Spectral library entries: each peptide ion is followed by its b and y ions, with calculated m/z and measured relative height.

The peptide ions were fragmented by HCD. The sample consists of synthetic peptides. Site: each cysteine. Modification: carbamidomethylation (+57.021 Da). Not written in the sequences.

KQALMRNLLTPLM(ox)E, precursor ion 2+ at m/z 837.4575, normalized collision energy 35
1417.754/3 "y12"
1379.819/6 "b12"
1346.717/1 "y11"
1233.633/2 "y10"
1169.682/50 "b10"
1102.593/1 "y9"
1068.635/28 "b9"
955.551/12 "b8"
842.466/7 "b7"
763.931/2 "b13²⁺"
728.424/5 "b6"
690.413/9 "b12²⁺"
633.871/15 "b11²⁺"
606.280/14 "y5"
585.345/15 "b10²⁺"
572.323/2 "b5"
534.821/7 "b9²⁺"
505.233/75 "y4"
478.279/6 "b8²⁺"
421.737/2 "b7²⁺"
408.180/18 "y3"
328.198/4 "b3"
295.096/100 "y2"
257.161/4 "b2"
148.060/3 "y1"

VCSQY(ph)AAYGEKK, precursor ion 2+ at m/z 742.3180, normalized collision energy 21
1337.523/6 "b11"
1224.530/100 "y10"
1209.428/21 "b10"
1137.498/14 "y9"
1023.364/19 "b8"
1009.439/18 "y8"
860.301/20 "b7"
789.264/10 "b6"
766.409/21 "y7"
718.227/25 "b5"
695.372/12 "y6"
692.784/79 "y11²⁺"
624.335/24 "y5"
612.768/77 "y10²⁺"
475.197/11 "b4"
461.272/36 "y4"
404.250/3 "y3"
347.138/5 "b3"
275.208/23 "y2"
260.106/64 "b2"
147.113/6 "y1"

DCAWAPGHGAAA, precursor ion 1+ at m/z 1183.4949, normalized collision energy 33
1094.447/3 "b11"
1068.468/2 "y11"
1023.410/5 "b10"
952.373/5 "b9"
908.437/1 "y10"
895.352/5 "b8"
837.400/3 "y9"
651.321/18 "y8"
604.218/14 "b5"
580.284/100 "y7"
533.181/8 "b4"
483.231/7 "y6"
426.210/30 "y5"
347.102/26 "b3"
276.065/7 "b2"

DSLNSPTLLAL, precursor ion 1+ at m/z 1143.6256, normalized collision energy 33
1012.531/9 "b10"
941.494/24 "b9"
828.410/42 "b8"
715.326/20 "b7"
614.278/6 "b6"
517.225/100 "b5"
430.193/30 "b4"
429.307/6 "y4"
316.223/4 "y3"
316.150/21 "b3"
203.139/10 "y2"
203.066/13 "b2"
132.102/2 "y1"

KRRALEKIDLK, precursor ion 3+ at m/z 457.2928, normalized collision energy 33
754.468/3 "b6"
621.388/5 "y10²⁺"
612.383/10 "b10²⁺"
555.841/100 "b9²⁺"
498.327/6 "b8²⁺"
441.785/10 "b7²⁺"
377.738/7 "b6²⁺"
260.197/27 "y2"
147.113/25 "y1"

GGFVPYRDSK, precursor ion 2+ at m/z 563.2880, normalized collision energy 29
979.463/2 "b9"
892.431/17 "b8"
864.457/7 "y7"
765.389/100 "y6"
668.336/3 "y5"
534.777/1 "y9²⁺"
506.267/2 "y8²⁺"
432.732/7 "y7²⁺"
383.198/15 "y6²⁺"
361.187/5 "b4"
262.119/48 "b3"
234.145/14 "y2"
147.113/3 "y1"

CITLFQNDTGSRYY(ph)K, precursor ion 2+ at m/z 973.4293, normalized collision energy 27
1672.737/15 "y13"
1458.605/51 "y11"
1183.478/50 "y9"
1069.435/18 "y8"
992.451/23 "b8"
954.408/51 "y7"
900.377/16 "b14²⁺"
853.360/15 "y6"
836.872/100 "y13²⁺"
786.348/23 "y12²⁺"
763.381/10 "b6"
729.806/12 "y11²⁺"
709.307/10 "y4"
635.322/14 "b5"
553.206/12 "y3"
488.254/33 "b4"
390.142/11 "y2"
375.170/61 "b3"
274.122/34 "b2"

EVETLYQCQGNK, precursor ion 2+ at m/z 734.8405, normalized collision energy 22
1322.568/2 "b11"
1240.563/18 "y10"
1208.525/1 "b10"
1151.504/3 "b9"
1111.520/27 "y9"
1023.445/2 "b8"
1010.472/22 "y8"
897.388/100 "y7"
863.415/5 "b7"
734.325/59 "y6"
670.319/2 "y11²⁺"
620.785/20 "y10²⁺"
606.266/27 "y5"
572.293/17 "b5"
556.264/9 "y9²⁺"
505.740/3 "y8²⁺"
459.209/12 "b4"
449.198/2 "y7²⁺"
446.236/7 "y4"
358.161/13 "b3"
318.177/13 "y3"
261.156/5 "y2"
229.118/15 "b2"
147.113/5 "y1"